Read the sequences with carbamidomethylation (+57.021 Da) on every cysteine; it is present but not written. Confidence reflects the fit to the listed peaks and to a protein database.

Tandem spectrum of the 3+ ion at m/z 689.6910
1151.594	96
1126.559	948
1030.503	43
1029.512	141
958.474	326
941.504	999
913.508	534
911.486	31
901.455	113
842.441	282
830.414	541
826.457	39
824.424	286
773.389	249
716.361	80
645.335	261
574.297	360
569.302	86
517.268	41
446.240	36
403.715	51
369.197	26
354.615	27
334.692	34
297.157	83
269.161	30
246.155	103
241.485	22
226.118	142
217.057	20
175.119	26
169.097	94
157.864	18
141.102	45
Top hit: DTRPVVSSVPAGAGGAAGAAEAR
Probability: 0.99
Molecular formula: C85H143N29O31; Precursor mass error: +0.3 ppm; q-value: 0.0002; Protein: Uncharacterized protein LOC113495989 isoform X1 (LOC113495989, A0A7E5VRB3); Residues: 1627-1649; Protein's organism: Trichoplusia ni
Peak annotations:
- 141.102: int. PA-CO
- 169.097: int. PA
- 175.119: y(1)
- 226.118: int. PAG
- 246.155: y(2)
- 297.157: int. PAGA
- 334.692: b(6)^2+
- 369.197: b(7)-H2O^2+
- 446.240: y(4)
- 517.268: y(5)
- 569.302: b(5)
- 574.297: y(6)
- 645.335: y(7)
- 716.361: y(8)
- 773.389: y(9)
- 824.424: b(8)-H2O
- 830.414: y(10)
- 842.441: b(8)
- 901.455: y(11)
- 913.508: a(9)
- 941.504: b(9)
- 958.474: y(12)
- 1029.512: y(13)
- 1126.559: y(14)

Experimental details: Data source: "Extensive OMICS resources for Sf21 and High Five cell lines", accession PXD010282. Species in the dataset: Spodoptera frugiperda and Trichoplusia ni. Sample details: strain: High Five; material: cells; extract: tryptic peptides, high pH reversed-phase prefractionated; method: MaxQuant Andromeda peak list, HCD FTMS. Digest: trypsin. Note that fragments of known charge are reported as if singly charged.